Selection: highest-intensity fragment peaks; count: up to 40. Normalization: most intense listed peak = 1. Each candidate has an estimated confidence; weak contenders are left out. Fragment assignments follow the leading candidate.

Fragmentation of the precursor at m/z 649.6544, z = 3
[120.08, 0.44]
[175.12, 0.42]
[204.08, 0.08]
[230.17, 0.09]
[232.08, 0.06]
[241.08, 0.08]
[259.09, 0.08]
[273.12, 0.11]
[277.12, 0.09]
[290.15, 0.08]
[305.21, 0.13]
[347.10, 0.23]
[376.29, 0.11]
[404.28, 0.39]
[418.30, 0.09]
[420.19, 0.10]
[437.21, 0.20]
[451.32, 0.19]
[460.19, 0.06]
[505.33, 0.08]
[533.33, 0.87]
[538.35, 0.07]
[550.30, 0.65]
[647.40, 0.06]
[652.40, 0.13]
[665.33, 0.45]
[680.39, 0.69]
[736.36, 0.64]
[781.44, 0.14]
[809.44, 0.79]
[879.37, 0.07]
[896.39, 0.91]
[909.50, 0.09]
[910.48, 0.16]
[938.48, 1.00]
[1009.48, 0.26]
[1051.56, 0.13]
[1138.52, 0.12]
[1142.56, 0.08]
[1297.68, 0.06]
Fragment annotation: 175.12 (y1) | 290.15 (y2) | 437.21 (y3) | 550.30 (y4) | 665.33 (y5) | 736.36 (y6) | 896.39 (y7) | 1009.48 (y8) | 1138.52 (y9) | 404.28 (b1) | 533.33 (b2) | 680.39 (b3) | 809.44 (b4) | 938.48 (b5) | 1051.56 (b6) | 273.12 (y2-NH3) | 420.19 (y3-NH3) | 879.37 (y7-NH3) | 376.29 (a1) | 505.33 (a2) | 652.40 (a3) | 781.44 (a4) | 910.48 (a5) | 204.08 (internal C[Carbamidomethyl]A-CO) | 232.08 (internal C[Carbamidomethyl]A) | 241.08 (internal EE-H2O) | 259.09 (internal EE) | 277.12 (internal EF) | 347.10 (internal C[Carbamidomethyl]AD) | 460.19 (internal LC[Carbamidomethyl]AD) | 120.08 (Imm-F) | 305.21 (intact tag)
Peptide call: [TMTpro]-VEFEELC[Carbamidomethyl]ADLFDR [99%]
Molecular formula: C80[13C]7H132N18[15N]2O28S
Precursor mass error: -0.1 ppm
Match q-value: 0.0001
From protein: Hypoxia up-regulated protein 1 (Hyou1, Q9JKR6)
Residues: 346-358
Observed mass: 1945.941 Da
Stretches of unproven order: none

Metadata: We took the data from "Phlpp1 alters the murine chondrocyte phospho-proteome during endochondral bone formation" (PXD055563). Source organism: Mus musculus. The sample: material: chondrocytes; extract: total protein (unenriched); fraction: 07. Protease used: trypsin. MS instrument: Orbitrap Fusion Lumos.